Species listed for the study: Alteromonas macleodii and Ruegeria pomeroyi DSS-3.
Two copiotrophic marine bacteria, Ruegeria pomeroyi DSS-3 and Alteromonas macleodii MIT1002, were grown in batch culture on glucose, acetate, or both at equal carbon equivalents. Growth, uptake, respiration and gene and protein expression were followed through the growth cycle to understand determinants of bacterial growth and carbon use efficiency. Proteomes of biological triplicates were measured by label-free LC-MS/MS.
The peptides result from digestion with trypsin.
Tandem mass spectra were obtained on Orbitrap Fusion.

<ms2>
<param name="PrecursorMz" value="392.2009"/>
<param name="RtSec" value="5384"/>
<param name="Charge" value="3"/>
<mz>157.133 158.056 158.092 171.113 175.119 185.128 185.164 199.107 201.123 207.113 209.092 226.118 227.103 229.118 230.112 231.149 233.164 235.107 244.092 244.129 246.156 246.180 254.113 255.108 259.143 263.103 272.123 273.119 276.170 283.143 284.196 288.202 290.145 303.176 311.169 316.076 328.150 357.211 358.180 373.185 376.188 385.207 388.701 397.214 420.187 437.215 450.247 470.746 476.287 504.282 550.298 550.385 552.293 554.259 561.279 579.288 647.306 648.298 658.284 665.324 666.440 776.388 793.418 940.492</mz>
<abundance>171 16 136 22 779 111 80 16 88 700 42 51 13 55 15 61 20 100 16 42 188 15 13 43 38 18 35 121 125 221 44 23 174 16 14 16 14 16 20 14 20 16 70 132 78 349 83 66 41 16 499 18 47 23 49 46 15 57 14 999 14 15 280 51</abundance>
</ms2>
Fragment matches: y1 +R (175.12), y2 +D (290.15), y3 +F (437.22), y4 +L (550.30), y5 +D (665.32), y6 +K (793.42), y6^2 (397.21), y7 +F (940.49), y7^2 (470.75), b2 +AY (235.11), y1-NH3 (158.09), y2-NH3 (273.12), y3-NH3 (420.19), y5-NH3 (648.30), y6-NH3 (776.39), y6-NH3^2 (388.70), a2 (207.11), int. DL-CO (201.12), int. DL (229.12), int. KD (244.13), int. FD (263.10), int. FK (276.17), int. KDL (357.21), int. DLF (376.19), int. FKDL (504.28), int. YFKD (554.26)
Sequences that fit:
1) AYFKDLFDR | high, 99%
PTMs: none
Chemical formula: C56H79N13O15
Calculated mass: 1173.5819 Da
Precursor mass error: -0.8 ppm
Share of listed intensity explained: 75%
Backbone bonds with an ion: 7 of 8
Protein's organism: Ruegeria pomeroyi
Order not shown by the fragments: A1-Y2